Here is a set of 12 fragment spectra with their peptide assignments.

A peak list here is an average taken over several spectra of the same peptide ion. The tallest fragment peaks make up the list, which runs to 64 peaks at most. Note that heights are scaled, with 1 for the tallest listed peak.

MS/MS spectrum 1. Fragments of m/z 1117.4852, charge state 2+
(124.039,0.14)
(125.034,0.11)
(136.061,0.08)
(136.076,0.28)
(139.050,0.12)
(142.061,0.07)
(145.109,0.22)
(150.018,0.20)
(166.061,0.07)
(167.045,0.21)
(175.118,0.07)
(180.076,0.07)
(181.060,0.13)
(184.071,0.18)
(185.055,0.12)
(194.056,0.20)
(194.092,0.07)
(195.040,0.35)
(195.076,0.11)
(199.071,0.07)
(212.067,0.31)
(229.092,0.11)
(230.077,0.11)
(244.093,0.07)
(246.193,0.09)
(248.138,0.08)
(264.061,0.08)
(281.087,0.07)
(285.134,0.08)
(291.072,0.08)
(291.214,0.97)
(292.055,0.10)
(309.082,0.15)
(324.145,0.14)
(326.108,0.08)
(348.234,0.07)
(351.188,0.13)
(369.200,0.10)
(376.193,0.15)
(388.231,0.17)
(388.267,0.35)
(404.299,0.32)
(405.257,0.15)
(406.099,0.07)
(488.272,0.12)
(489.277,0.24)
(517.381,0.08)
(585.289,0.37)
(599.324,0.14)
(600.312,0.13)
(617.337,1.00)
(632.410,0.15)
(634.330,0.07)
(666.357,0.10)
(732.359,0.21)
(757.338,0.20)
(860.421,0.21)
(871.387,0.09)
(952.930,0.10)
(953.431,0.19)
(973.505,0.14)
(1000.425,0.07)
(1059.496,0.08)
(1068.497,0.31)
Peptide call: [+144.1021]-SHFS[+79.9663]GDNEYIQDQLSNR
Probability correct: 98%
Modified residues: an iTRAQ 4-plex tag on the N-terminus and phosphorylation on S4; Backbone bonds with an ion: 8 of 16; Species: Plasmodium falciparum; Order taken from the database: S1-H2, F3-Y9, S15-N16
Fragment matches: 617.34 = y5 | 585.29 = b4-H3PO4 | 1068.50 = p-H3PO4 2+ | 136.08 = imm(Y) | 489.28 = y4 | 145.11 = whole tag | 860.42 = y7 | 732.36 = y6 | 757.34 = b6-H3PO4 | 953.43 = y16-H3PO4 2+ isotope | 376.19 = y3 | 599.32 = y5-H2O | 973.51 = y8 | 600.31 = y5-NH3 | 351.19 = b2-H2O | 488.27 = a3 | 952.93 = y16-H3PO4 2+ | 369.20 = b2 | 871.39 = b7-H3PO4 | 175.12 = y1 | 1000.43 = b8-H3PO4

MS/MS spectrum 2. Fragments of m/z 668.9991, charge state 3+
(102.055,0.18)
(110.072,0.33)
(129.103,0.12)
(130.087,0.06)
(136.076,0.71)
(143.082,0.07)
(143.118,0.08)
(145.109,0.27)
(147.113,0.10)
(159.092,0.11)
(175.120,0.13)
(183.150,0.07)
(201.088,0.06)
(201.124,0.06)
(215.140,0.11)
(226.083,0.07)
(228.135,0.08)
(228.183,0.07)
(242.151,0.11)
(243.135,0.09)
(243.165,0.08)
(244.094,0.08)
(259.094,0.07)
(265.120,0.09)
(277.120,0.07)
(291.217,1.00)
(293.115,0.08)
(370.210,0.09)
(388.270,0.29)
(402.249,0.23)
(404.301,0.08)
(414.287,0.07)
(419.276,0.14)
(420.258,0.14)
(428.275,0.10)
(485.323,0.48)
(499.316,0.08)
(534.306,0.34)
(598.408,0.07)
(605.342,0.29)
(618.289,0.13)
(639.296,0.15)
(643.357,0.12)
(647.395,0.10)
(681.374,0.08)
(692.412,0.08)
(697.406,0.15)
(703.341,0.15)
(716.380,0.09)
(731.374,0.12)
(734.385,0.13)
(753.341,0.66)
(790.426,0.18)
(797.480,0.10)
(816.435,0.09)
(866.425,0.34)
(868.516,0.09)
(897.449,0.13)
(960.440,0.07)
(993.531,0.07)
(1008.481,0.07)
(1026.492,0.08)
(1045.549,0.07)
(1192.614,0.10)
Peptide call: [+144.1021]-MFSENILEYEANEK[+144.1021]
Probability correct: 99%
Modified residues: an iTRAQ 4-plex tag on the N-terminus and an iTRAQ 4-plex tag on K14; Backbone bonds with an ion: 10 of 13; Order taken from the database: M1-E4
Fragment matches: 291.22 = y1 | 136.08 = imm(Y) | 753.34 = b5 | 866.43 = b6 | 534.31 = y3 | 605.34 = y4 | 145.11 = whole tag | 402.25 = y2-H2O | 102.06 = imm(E) | 639.30 = b4 | 420.26 = y2 | 734.39 = y5 | 897.45 = y6 | 215.14 = LE-CO internal | 243.14 = LE internal | 265.12 = EY-CO internal | 716.38 = y5-H2O | 244.09 = EN internal | 293.12 = EY internal | 1026.49 = y7 | 228.14 = NI internal | 1008.48 = y7-H2O | 226.08 = EN-H2O internal | 201.09 = EA internal

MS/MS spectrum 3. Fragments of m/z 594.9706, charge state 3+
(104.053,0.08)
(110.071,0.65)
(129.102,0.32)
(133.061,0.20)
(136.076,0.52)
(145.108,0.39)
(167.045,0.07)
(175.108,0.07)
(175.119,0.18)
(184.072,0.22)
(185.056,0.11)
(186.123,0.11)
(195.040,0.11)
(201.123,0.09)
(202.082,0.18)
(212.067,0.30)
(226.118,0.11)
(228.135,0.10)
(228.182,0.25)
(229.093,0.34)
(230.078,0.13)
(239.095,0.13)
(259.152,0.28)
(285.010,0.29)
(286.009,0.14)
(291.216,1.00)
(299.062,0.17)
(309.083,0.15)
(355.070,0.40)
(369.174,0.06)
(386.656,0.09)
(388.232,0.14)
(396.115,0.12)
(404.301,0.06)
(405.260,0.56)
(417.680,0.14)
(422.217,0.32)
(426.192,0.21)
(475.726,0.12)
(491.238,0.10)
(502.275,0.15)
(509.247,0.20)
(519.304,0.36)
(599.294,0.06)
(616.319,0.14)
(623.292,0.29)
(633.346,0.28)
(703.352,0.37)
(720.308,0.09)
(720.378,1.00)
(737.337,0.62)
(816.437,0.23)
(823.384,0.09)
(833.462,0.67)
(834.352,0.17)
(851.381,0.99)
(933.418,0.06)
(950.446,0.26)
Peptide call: [+144.1021]-NYSNNNVISNNNK[+144.1021]
Probability correct: 99%
Modified residues: an iTRAQ 4-plex tag on the N-terminus and an iTRAQ 4-plex tag on K13; Backbone bonds with an ion: 12 of 12; Order taken from the database: none
Fragment matches: 720.38 = y5 | 291.22 = y1 | 851.38 = b6 | 833.46 = y6 | 737.34 = b5 | 405.26 = y2 | 136.08 = imm(Y) | 145.11 = whole tag | 703.35 = y5-NH3 | 519.30 = y3 | 229.09 = NN internal | 422.22 = b2 | 623.29 = b4 | 633.35 = y4 | 259.15 = b1 | 950.45 = b7 | 816.44 = y6-NH3 | 184.07 = SN-H2O internal | 509.25 = b3 | 202.08 = SN internal | 834.35 = b6-NH3 | 502.28 = y3-NH3 | 388.23 = y2-NH3 | 616.32 = y4-NH3 | 491.24 = b3-H2O | 823.38 = a6 | 201.12 = IS internal | 720.31 = b5-NH3 | 933.42 = b7-NH3

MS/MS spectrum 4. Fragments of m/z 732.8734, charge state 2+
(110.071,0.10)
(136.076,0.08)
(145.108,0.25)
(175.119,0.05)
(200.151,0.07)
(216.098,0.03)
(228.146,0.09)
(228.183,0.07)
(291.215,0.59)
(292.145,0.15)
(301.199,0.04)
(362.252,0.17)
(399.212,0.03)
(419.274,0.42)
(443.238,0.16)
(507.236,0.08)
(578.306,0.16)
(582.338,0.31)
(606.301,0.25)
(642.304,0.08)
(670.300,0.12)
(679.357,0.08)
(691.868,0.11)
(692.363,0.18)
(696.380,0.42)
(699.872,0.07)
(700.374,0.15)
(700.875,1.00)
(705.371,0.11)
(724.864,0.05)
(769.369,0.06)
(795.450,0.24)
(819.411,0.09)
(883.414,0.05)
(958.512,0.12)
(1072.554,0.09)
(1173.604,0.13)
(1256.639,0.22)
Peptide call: [+144.1021]-M[+15.9949]TNYVNYGAK[+144.1021]
Probability correct: 99%
Modified residues: an iTRAQ 4-plex tag on the N-terminus, oxidation on M1 and an iTRAQ 4-plex tag on K10; Backbone bonds with an ion: 9 of 9; Species: Plasmodium falciparum; Order taken from the database: none
Fragment matches: 700.88 = p-CH4SO 2+ | 291.22 = y1 | 696.38 = y5 | 419.27 = y3 | 582.34 = y4 | 606.30 = b4-CH4SO | 145.11 = whole tag | 795.45 = y6 | 362.25 = y2 | 443.24 = b3-CH4SO | 292.15 = b1 | 1173.60 = y9 | 958.51 = y7 | 670.30 = b4 | 705.37 = b5-CH4SO | 819.41 = b6-CH4SO | 1072.55 = y8 | 642.30 = a4 | 679.36 = y5-NH3 | 136.08 = imm(Y) | 507.24 = b3 | 769.37 = b5 | 883.41 = b6 | 216.10 = TN internal

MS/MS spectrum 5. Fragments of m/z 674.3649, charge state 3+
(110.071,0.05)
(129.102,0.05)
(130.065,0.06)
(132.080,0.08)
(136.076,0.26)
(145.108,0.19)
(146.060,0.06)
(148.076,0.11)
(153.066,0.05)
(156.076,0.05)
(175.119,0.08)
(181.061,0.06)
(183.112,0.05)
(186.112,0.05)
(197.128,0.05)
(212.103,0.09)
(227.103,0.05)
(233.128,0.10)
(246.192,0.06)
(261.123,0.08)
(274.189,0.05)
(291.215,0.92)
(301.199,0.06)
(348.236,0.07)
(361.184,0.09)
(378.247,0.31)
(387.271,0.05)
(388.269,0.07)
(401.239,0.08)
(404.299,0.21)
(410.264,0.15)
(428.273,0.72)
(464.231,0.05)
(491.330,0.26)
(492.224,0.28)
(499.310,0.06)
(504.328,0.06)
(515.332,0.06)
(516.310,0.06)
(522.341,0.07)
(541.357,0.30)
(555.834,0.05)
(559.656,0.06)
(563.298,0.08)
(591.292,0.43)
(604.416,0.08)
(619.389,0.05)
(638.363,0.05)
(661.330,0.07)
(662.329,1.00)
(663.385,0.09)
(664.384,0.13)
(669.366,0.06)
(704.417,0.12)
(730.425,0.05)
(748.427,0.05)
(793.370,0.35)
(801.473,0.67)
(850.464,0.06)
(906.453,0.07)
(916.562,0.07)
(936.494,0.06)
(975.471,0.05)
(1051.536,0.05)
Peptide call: [+144.1021]-SEMVAMLSNIPYIHK[+144.1021]
Probability correct: 99%
Modified residues: an iTRAQ 4-plex tag on the N-terminus and an iTRAQ 4-plex tag on K15; Backbone bonds with an ion: 11 of 14; Order taken from the database: S1-E2, S8-I10
Fragment matches: 662.33 = b5 | 291.22 = y1 | 428.27 = y2 | 801.47 = y5 | 591.29 = b4 | 793.37 = b6 | 541.36 = y3 | 492.22 = b3 | 136.08 = imm(Y) | 145.11 = whole tag | 410.26 = y2-H2O | 704.42 = y4 | 233.13 = PY-CO internal | 361.18 = b2 | 401.24 = y5 2+ | 563.30 = a4 | 261.12 = PY internal | 906.45 = b7 | 464.23 = a3 | 274.19 = y1-NH3 | 110.07 = imm(H) | 975.47 = b8-H2O

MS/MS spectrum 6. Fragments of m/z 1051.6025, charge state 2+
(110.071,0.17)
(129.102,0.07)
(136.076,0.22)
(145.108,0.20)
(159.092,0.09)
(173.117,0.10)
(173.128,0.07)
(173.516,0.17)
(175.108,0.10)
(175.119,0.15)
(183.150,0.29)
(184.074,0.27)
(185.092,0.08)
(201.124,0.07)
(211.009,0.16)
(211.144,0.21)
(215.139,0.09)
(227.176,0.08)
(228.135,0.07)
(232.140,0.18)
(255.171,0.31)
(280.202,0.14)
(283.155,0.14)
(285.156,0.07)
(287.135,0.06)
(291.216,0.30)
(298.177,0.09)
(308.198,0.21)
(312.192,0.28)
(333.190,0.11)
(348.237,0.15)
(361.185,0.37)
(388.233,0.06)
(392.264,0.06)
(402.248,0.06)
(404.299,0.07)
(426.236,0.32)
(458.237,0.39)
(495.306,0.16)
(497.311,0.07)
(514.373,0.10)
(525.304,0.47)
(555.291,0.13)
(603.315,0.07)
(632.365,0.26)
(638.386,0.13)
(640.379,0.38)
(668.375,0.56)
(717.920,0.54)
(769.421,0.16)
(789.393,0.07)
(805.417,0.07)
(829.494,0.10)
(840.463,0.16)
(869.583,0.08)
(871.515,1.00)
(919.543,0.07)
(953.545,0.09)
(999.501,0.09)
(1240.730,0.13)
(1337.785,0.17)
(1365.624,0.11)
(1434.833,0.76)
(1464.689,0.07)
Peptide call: [+144.1021]-SEPPLPPGGQELLELLLR
Probability correct: 99%
Modified residues: an iTRAQ 4-plex tag on the N-terminus; Backbone bonds with an ion: 10 of 17; Order taken from the database: G8-E11, L12-E14
Fragment matches: 871.52 = y16 2+ | 1434.83 = y13 | 668.38 = b5 | 717.92 = y13 2+ | 458.24 = b3 | 640.38 = a5 | 361.19 = b2 | 308.20 = PPL internal | 145.11 = whole tag | 232.14 = b1 | 1337.79 = y12 | 175.12 = y1 | 1240.73 = y11 | 555.29 = b4 | 333.19 = a2 | 514.37 = y4 | 869.58 = y7

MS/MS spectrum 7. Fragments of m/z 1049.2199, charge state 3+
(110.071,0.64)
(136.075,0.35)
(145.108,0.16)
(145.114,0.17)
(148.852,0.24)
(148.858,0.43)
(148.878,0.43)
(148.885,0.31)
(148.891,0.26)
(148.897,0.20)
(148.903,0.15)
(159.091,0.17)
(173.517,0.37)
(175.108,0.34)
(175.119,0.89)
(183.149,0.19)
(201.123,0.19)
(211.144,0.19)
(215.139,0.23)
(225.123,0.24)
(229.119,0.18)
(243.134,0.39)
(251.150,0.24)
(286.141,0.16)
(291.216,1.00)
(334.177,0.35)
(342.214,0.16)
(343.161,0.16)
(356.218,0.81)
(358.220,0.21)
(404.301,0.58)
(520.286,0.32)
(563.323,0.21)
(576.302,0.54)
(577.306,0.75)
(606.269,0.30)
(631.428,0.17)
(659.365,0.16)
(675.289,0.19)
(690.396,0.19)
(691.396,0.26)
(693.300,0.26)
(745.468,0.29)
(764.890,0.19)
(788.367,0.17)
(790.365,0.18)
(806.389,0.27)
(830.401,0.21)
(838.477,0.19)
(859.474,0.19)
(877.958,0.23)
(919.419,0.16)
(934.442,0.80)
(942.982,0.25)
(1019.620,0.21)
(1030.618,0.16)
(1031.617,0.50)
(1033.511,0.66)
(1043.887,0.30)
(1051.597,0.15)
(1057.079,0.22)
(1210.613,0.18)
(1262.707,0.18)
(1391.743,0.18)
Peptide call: [+144.1021]-SMNESLQVPLFHLNEMC[+57.0215]IINNLIK[+144.1021]
Probability correct: 90%
Modified residues: an iTRAQ 4-plex tag on the N-terminus, carbamidomethylation on C17 and an iTRAQ 4-plex tag on K24; Backbone bonds with an ion: 11 of 23; Order taken from the database: S1-E4, P9-N14, M16-I19, N21-L22
Fragment matches: 291.22 = y1 | 934.44 = b7 | 1033.51 = b8 | 110.07 = imm(H) | 404.30 = y2 | 606.27 = b4 | 745.47 = y5 | 806.39 = b6 | 693.30 = b5 | 877.96 = b14 2+ | 1057.08 = y16 2+ | 675.29 = b5-H2O | 1391.74 = y10 | 1262.71 = y9 | 631.43 = y4 | 788.37 = b6-H2O | 145.11 = whole tag

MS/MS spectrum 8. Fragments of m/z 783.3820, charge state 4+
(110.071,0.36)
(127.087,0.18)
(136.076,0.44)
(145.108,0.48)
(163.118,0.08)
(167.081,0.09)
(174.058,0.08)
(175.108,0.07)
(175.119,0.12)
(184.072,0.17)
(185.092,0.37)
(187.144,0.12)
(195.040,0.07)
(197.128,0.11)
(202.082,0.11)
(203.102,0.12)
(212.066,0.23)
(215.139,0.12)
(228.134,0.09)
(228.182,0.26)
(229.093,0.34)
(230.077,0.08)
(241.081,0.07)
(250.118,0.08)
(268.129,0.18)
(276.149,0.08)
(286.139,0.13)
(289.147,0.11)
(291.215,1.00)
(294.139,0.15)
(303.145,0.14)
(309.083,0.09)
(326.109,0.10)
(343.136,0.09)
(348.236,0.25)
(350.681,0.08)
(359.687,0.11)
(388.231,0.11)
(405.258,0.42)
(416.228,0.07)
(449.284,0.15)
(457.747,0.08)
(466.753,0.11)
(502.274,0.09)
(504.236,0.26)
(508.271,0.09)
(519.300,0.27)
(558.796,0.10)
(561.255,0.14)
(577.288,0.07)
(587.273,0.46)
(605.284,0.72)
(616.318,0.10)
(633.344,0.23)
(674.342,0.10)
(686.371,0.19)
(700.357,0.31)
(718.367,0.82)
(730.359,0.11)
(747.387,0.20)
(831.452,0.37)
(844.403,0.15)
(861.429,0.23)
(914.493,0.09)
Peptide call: [+144.1021]-MNNTIITTTTTINNNSNNYNNNNNK[+144.1021]
Probability correct: 90%
Modified residues: an iTRAQ 4-plex tag on the N-terminus and an iTRAQ 4-plex tag on K25; Backbone bonds with an ion: 11 of 24; Order taken from the database: T7-Y19
Fragment matches: 291.22 = y1 | 718.37 = b5 | 605.28 = b4 | 145.11 = whole tag | 587.27 = b4-H2O | 136.08 = imm(Y) | 405.26 = y2 | 185.09 = TT-H2O internal | 831.45 = b6 | 229.09 = NN internal | 700.36 = b5-H2O | 519.30 = y3 | 504.24 = b3 | 633.34 = y4 | 861.43 = y6 | 747.39 = y5 | 184.07 = NS-H2O internal | 844.40 = y6-NH3 | 561.26 = y8-NH3 2+ | 187.14 = TI-CO internal | 203.10 = TT internal | 215.14 = TI internal | 202.08 = NS internal | 388.23 = y2-NH3 | 197.13 = TI-H2O internal | 730.36 = y5-NH3 | 616.32 = y4-NH3 | 502.27 = y3-NH3 | 914.49 = b7-H2O | 343.14 = NNN internal | 228.13 = IN internal | 276.15 = b1 | 175.11 = TT-CO internal | 577.29 = a4

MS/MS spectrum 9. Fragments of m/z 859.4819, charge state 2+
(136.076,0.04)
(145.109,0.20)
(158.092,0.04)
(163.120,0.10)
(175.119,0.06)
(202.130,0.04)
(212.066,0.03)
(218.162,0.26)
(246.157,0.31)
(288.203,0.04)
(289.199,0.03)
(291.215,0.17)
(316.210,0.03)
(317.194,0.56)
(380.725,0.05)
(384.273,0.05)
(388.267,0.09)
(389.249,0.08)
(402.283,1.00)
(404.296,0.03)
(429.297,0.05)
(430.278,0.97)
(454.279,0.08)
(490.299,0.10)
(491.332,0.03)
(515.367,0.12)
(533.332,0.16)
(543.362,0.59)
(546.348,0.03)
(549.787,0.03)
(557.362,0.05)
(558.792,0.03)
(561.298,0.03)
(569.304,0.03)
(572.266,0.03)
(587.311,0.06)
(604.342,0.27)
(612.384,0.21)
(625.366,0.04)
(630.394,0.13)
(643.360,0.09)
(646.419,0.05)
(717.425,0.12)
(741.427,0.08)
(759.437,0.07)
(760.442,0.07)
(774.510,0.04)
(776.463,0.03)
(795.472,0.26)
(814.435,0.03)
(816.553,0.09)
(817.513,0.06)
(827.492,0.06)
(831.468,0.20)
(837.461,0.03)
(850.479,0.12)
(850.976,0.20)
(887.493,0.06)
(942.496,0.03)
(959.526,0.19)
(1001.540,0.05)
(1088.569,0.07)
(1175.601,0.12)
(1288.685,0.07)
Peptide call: [+144.1021]-TAILSEQNINTTLR
Probability correct: 99%
Modified residues: an iTRAQ 4-plex tag on the N-terminus; Backbone bonds with an ion: 13 of 13; Order taken from the database: none
Fragment matches: 402.28 = a3 | 430.28 = b3 | 543.36 = b4 | 317.19 = b2 | 246.16 = b1 | 604.34 = y5 | 218.16 = a1 | 612.38 = b5-H2O | 831.47 = y7 | 850.98 = p-NH3 2+ | 145.11 = whole tag | 959.53 = y8 | 630.39 = b5 | 850.48 = p-H2O 2+ | 1175.60 = y10 | 515.37 = a4 | 717.43 = y6 | 490.30 = y4 | 389.25 = y3 | 741.43 = b6-H2O | 759.44 = b6 | 1288.69 = y11 | 1088.57 = y9 | 587.31 = y5-NH3 | 175.12 = y1 | 887.49 = b7 | 1001.54 = b8 | 158.09 = y1-NH3 | 288.20 = y2 | 942.50 = y8-NH3 | 289.20 = a2 | 814.44 = y7-NH3

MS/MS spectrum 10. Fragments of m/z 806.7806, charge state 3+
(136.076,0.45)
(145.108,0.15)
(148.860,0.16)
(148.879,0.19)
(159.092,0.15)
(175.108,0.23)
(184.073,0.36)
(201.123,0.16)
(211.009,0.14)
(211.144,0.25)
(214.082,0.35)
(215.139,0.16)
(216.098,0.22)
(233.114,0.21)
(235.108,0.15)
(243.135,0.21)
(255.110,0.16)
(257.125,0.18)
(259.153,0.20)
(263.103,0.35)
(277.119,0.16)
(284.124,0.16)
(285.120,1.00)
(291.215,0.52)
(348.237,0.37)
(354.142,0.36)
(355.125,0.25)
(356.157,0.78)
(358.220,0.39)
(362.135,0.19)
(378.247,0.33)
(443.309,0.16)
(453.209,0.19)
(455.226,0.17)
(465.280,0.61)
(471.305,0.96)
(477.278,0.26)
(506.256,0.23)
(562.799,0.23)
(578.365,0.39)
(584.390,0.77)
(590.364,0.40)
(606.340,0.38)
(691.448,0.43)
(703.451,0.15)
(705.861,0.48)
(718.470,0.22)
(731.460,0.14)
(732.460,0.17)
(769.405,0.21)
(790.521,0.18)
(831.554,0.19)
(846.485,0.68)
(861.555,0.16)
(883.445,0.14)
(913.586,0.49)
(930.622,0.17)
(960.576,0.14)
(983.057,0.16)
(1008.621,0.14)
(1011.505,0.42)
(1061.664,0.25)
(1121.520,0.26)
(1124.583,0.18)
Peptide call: [+144.1021]-QYGLYNQISQAFAVLLSSK[+144.1021]
Probability correct: 99%
Modified residues: an iTRAQ 4-plex tag on the N-terminus and an iTRAQ 4-plex tag on K19; Backbone bonds with an ion: 13 of 18; Species: Plasmodium falciparum; Order taken from the database: Q1-L4, S9-A11
Fragment matches: 465.28 = y3 | 291.22 = y1 | 136.08 = imm(Y) | 691.45 = y5 | 1011.51 = b7 | 578.37 = y4 | 606.34 = b4 | 378.25 = y2 | 769.41 = b5 | 790.52 = y6 | 1124.58 = b8 | 861.56 = y7 | 983.06 = y17-H2O 2+ | 145.11 = whole tag | 1008.62 = y8 | 883.45 = b6

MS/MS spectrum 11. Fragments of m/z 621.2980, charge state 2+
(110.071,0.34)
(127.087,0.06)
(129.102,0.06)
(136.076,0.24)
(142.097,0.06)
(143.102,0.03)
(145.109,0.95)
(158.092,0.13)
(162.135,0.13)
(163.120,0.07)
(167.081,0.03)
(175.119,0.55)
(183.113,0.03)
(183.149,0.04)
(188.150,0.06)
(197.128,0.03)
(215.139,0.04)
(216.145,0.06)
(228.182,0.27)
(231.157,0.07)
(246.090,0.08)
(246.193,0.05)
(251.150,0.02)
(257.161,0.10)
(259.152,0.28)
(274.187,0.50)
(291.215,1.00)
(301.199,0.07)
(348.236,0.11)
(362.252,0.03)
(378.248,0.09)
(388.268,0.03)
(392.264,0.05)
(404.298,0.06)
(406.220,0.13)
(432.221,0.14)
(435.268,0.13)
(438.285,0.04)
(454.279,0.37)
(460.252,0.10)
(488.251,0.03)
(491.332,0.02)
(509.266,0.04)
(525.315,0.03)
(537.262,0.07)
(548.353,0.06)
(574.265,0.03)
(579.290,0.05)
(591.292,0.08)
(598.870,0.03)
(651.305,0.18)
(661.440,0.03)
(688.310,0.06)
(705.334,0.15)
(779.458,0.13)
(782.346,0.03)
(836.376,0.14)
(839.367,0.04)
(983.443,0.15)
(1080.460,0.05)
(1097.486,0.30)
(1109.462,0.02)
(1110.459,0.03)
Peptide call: [+144.1021]-NFMNMGEVR
Probability correct: 99%
Modified residues: an iTRAQ 4-plex tag on the N-terminus; Backbone bonds with an ion: 8 of 8; Order taken from the database: none
Fragment matches: 145.11 = whole tag | 175.12 = y1 | 274.19 = y2 | 259.15 = b1 | 651.31 = b4 | 983.44 = y8 | 705.33 = y6 | 836.38 = y7 | 158.09 = y1-NH3 | 406.22 = b2 | 460.25 = y4 | 257.16 = y2-NH3 | 591.29 = y5 | 231.16 = a1 | 537.26 = b3 | 688.31 = y6-NH3 | 509.27 = a3 | 839.37 = b6 | 782.35 = b5 | 574.27 = y5-NH3

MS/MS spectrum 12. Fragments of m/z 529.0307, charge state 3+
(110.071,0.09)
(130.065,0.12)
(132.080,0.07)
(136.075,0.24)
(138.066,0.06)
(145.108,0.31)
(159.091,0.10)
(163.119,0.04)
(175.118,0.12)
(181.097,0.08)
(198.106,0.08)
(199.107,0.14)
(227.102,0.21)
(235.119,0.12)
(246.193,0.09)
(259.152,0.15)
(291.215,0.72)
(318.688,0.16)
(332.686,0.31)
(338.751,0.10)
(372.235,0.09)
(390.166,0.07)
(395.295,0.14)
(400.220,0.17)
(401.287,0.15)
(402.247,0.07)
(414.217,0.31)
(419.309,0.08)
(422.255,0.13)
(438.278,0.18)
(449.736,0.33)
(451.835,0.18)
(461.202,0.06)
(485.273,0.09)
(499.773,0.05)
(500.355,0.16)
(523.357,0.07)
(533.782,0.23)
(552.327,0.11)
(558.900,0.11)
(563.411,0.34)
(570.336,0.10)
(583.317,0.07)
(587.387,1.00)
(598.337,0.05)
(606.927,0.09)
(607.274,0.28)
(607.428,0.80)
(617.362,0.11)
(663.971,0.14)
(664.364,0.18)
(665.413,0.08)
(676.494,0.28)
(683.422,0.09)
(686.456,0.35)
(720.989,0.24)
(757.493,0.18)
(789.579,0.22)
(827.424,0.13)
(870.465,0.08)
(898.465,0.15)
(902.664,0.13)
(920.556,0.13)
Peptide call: [+144.1021]-NLPTILLLK[+144.1021]K[+144.1021]
Probability correct: 99%
Modified residues: an iTRAQ 4-plex tag on the N-terminus, an iTRAQ 4-plex tag on K9 and an iTRAQ 4-plex tag on K10; Backbone bonds with an ion: 9 of 9; Order taken from the database: none
Fragment matches: 607.43 = y8 2+ | 291.22 = y1 | 563.41 = y2 | 145.11 = whole tag | 676.49 = y3 | 789.58 = y4 | 451.84 = y5 2+ | 259.15 = b1 | 663.97 = y9 2+ | 395.30 = y4 2+ | 902.66 = y5 | 558.90 = y7 2+ | 552.33 = b4-H2O | 570.34 = b4 | 338.75 = y3 2+ | 683.42 = b5 | 372.24 = b2 | 665.41 = b5-H2O | 523.36 = p-NH3 3+

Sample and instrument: The sample comes from Plasmodium falciparum. Fragmentation: HCD.